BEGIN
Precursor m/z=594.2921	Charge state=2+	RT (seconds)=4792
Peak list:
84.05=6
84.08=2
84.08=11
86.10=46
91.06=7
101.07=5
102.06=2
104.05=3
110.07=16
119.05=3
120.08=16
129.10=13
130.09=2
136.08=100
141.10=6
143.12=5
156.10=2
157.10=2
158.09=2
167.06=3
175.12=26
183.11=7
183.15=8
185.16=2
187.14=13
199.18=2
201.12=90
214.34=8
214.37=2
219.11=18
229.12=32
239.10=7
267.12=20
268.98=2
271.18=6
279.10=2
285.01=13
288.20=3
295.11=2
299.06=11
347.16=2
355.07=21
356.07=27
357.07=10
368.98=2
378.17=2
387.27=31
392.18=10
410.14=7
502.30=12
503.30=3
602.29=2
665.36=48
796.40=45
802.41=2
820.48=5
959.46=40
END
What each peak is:
y1 +R	175.12
y2 +L	288.20
y3 +V	387.27
y4 +D	502.30
y5 +Y	665.36
y6 +M	796.40
y7 +Y	959.46
b2 +DL	229.12
b3 +Y	392.18
y1-NH3	158.09
y2-NH3	271.18
a2	201.12
internal YM-CO	267.12
internal YD	279.10
internal YM	295.11
internal YDV	378.17
internal MYD	410.14
immonium L/I	86.10
immonium M	104.05
immonium Y	136.08
Match: DLYMYDVLR
Confidence in the match: 0.99
Calculated monoisotopic mass: 1186.5692 Da
Bond coverage: 7 of 8
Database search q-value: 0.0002
Protein's organism: Dreissena polymorpha

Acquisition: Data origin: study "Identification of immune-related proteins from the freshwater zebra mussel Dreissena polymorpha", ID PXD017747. The sample material stems from Dreissena polymorpha. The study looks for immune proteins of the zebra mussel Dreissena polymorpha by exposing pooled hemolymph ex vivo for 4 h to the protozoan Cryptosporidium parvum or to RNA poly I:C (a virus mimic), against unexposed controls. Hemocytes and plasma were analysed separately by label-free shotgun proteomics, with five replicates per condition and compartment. Hemolymph centrifuged into hemocytes (Tri-reagent extraction) and plasma (acetone precipitation); short SDS-PAGE migration, single band, trypsin digestion; nanoLC C18 90 min gradient, Q Exactive HF data-dependent Top20, spectral counting. Cleaved with trypsin. Spectrometer: Q Exactive HF.